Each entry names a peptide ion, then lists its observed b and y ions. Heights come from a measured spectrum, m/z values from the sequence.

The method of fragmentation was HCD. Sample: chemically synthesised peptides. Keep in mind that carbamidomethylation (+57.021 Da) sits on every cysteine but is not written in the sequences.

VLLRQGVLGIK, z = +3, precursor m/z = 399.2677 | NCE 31
147.11[30] (y_1)
213.16[9] (b_2)
260.20[6] (y_2)
317.22[13] (y_3)
334.22[1] (b_6^2)
430.30[11] (y_4)
435.78[6] (y_8^2)
492.32[100] (y_9^2)
548.86[85] (y_10^2)
586.39[2] (y_6)
667.42[14] (b_6)
714.45[2] (y_7)
766.49[2] (b_7)
936.60[1] (b_9)

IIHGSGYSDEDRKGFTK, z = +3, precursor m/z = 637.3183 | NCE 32
147.11[12] (y_1)
227.18[6] (b_2)
248.16[8] (y_2)
364.23[29] (b_3)
368.73[8] (y_6^2)
421.26[2] (b_4)
426.24[8] (y_7^2)
452.25[4] (y_4)
490.76[15] (y_8^2)
591.79[2] (y_10^2)
673.32[2] (y_11^2)
701.83[10] (y_12^2)
745.35[21] (y_13^2)
773.86[100] (y_14^2)
842.39[69] (y_15^2)
898.93[2] (y_16^2)
980.52[4] (y_8)
1095.54[2] (y_9)
1182.57[4] (y_10)

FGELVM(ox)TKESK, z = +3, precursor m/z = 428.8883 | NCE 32
147.11[30] (y_1)
205.10[59] (b_2)
234.14[77] (y_2)
296.67[2] (y_5^2)
334.14[21] (b_3)
363.19[25] (y_3)
370.19[29] (y_6^2)
419.72[43] (y_7^2)
447.22[9] (b_4)
476.26[45] (y_8^2)
491.28[27] (y_4)
540.78[5] (y_9^2)
569.29[32] (y_10^2)
592.33[64] (y_5)
739.37[100] (y_6)
838.43[64] (y_7)
951.52[21] (y_8)

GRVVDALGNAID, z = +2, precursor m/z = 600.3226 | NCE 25
134.04[1] (y_1)
247.13[23] (y_2)
318.17[2] (y_3)
384.72[2] (b_8^2)
412.27[3] (b_4)
441.74[29] (b_9^2)
477.26[100] (b_10^2)
489.23[2] (y_5)
527.29[3] (b_5)
533.80[8] (b_11^2)
598.33[5] (b_6)
602.31[1] (y_6)
711.41[15] (b_7)
768.44[6] (b_8)
882.48[12] (b_9)
953.52[62] (b_10)

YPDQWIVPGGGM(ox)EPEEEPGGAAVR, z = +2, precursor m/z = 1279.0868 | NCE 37
175.12[18] (y_1)
261.12[8] (b_2)
274.19[4] (y_2)
345.22[5] (y_3)
376.15[20] (b_3)
416.26[4] (y_4)
473.28[4] (y_5)
504.21[38] (b_4)
530.30[2] (y_6)
627.36[100] (y_7)
690.29[35] (b_5)
756.40[26] (y_8)
803.37[24] (b_6)
828.37[5] (y_17^2)
885.44[21] (y_9)
902.44[8] (b_7)
1014.49[2] (y_10)
1111.54[62] (y_11)
1113.54[4] (b_10)
1240.58[7] (y_12)
1501.66[1] (y_15)
1558.68[3] (y_16)
1655.73[16] (y_17)
1754.80[3] (y_18)
1867.89[2] (y_19)

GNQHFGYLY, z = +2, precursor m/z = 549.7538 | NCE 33
172.07[2] (b_2)
182.08[100] (y_1)
295.17[17] (y_2)
300.13[2] (b_3)
402.67[1] (b_7^2)
437.19[15] (b_4)
584.26[14] (b_5)
641.28[17] (b_6)
804.34[53] (b_7)
917.43[17] (b_8)

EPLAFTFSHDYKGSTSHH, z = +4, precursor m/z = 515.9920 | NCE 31
156.08[100] (y_1)
209.09[58] (y_6^3)
227.10[2] (b_2)
293.14[4] (y_2)
313.14[3] (y_6^2)
377.19[7] (y_7^2)
380.17[3] (y_3)
390.18[5] (y_10^3)
419.19[6] (y_11^3)
458.72[37] (y_8^2)
468.21[14] (y_12^3)
481.22[5] (y_4)
501.89[40] (y_13^3)
550.91[57] (y_14^3)
568.25[5] (y_5)
574.59[29] (y_15^3)
584.76[18] (y_10^2)
612.29[8] (y_16^3)
625.27[34] (y_6)
628.28[39] (y_11^2)
644.64[1] (y_17^3)
701.81[48] (y_12^2)
752.33[57] (y_13^2)
825.87[19] (y_14^2)
861.39[6] (y_15^2)
916.43[4] (y_8)
1031.45[4] (y_9)

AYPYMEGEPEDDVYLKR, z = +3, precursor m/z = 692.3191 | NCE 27
175.12[12] (y_1)
235.11[18] (b_2)
303.21[6] (y_2)
339.72[6] (y_5^2)
416.30[6] (y_3)
454.75[6] (y_7^2)
567.79[50] (y_9^2)
579.36[18] (y_4)
660.83[24] (y_11^2)
678.43[9] (y_5)
725.35[29] (y_12^2)
790.87[76] (y_13^2)
793.46[12] (y_6)
872.40[38] (y_14^2)
908.48[12] (y_7)
920.92[100] (y_15^2)
1037.53[3] (y_8)
1134.58[47] (y_9)
1320.64[9] (y_11)
1449.69[6] (y_12)

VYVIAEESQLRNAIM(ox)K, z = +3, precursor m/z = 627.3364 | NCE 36
147.11[15] (y_1)
263.14[100] (b_2)
294.15[26] (y_2)
362.21[18] (b_3)
407.23[4] (y_3)
478.27[1] (y_4)
538.80[4] (y_9^2)
603.32[8] (y_10^2)
667.84[9] (y_11^2)
703.36[27] (y_12^2)
748.41[6] (y_6)
759.90[20] (y_13^2)
809.44[14] (y_14^2)
861.50[5] (y_7)
989.56[4] (y_8)
1076.59[10] (y_9)
1205.63[6] (y_10)
1334.67[4] (y_11)
1405.71[6] (y_12)

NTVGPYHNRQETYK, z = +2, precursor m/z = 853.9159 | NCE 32
147.11[30] (y_1)
216.10[100] (b_2)
310.18[35] (y_2)
315.17[20] (b_3)
372.19[20] (b_4)
411.22[35] (y_3)
538.27[15] (y_8^2)
632.30[11] (b_6)
648.81[17] (b_11^2)
668.33[57] (y_5)
696.84[100] (y_11^2)
699.33[37] (b_12^2)
746.37[46] (y_12^2)
780.86[24] (b_13^2)
796.89[22] (y_13^2)
824.43[13] (y_6)
938.47[46] (y_7)
1075.53[35] (y_8)
1238.59[11] (y_9)
1296.61[22] (b_11)
1335.64[52] (y_10)
1392.67[80] (y_11)
1491.73[17] (y_12)

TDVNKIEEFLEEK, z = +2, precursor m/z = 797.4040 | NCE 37
147.11[42] (y_1)
217.08[100] (b_2)
276.16[49] (y_2)
316.15[29] (b_3)
405.20[29] (y_3)
430.19[14] (b_4)
465.23[1] (b_8^2)
518.28[29] (y_4)
558.29[11] (b_5)
582.81[6] (y_9^2)
639.83[4] (y_10^2)
665.35[32] (y_5)
671.37[21] (b_6)
689.37[2] (y_11^2)
746.88[1] (y_12^2)
794.39[19] (y_6)
800.41[7] (b_7)
923.44[50] (y_7)
929.46[14] (b_8)
1036.52[43] (y_8)
1076.53[9] (b_9)
1164.61[16] (y_9)
1189.61[1] (b_10)
1278.66[10] (y_10)
1377.73[1] (y_11)